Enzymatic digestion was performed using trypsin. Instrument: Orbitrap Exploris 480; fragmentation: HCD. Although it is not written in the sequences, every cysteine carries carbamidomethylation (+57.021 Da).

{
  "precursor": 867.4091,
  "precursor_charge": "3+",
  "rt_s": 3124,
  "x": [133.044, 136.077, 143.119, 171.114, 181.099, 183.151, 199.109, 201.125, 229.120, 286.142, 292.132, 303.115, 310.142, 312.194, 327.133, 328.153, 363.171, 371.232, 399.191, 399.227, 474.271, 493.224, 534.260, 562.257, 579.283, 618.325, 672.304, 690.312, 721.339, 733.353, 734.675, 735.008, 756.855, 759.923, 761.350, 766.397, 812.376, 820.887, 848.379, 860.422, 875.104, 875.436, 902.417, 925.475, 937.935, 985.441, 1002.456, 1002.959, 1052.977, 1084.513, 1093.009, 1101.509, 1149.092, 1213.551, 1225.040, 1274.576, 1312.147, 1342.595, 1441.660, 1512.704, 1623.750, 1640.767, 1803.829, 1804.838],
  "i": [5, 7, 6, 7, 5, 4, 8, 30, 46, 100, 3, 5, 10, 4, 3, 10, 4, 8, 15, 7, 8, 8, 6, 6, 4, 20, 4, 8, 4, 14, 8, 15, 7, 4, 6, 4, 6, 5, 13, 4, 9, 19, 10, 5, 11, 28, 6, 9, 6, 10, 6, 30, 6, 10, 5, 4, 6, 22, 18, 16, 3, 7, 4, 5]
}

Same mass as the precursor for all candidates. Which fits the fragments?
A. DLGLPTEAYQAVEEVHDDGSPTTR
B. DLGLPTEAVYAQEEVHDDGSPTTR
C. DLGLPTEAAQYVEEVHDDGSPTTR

Candidate A.

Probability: 0.99
Fragment ions:
Imm-Y	136.077
internal LG-CO	143.119
internal LG	171.114
internal PT-H2O	181.099
internal PT	199.109
a2	201.125
b2	229.120
b3	286.142
internal YQ	292.132
internal PTE-H2O	310.142
internal LPT	312.194
internal PTE	328.153
internal AYQ	363.171
a4	371.232
internal PTEA	399.191
b4	399.227
y4	474.271
y9 2+	493.224
internal PTEAY	562.257
y6	618.325
internal PTEAYQ	690.312
y13 2+	721.339
y7	733.353
y14 2+	756.855
y15-NH3 2+	812.376
y15 2+	820.887
y8	848.379
y16 2+	902.417
y17 2+	937.935
y9	985.441
y18 2+	1002.456
y18 2+ isotope	1002.959
y19 2+	1052.977
y10	1084.513
y20 2+	1101.509
y11	1213.551
y12	1342.595
y13	1441.660
y14	1512.704
y15-NH3	1623.750
y15	1640.767
y16	1803.829
y16 isotope	1804.838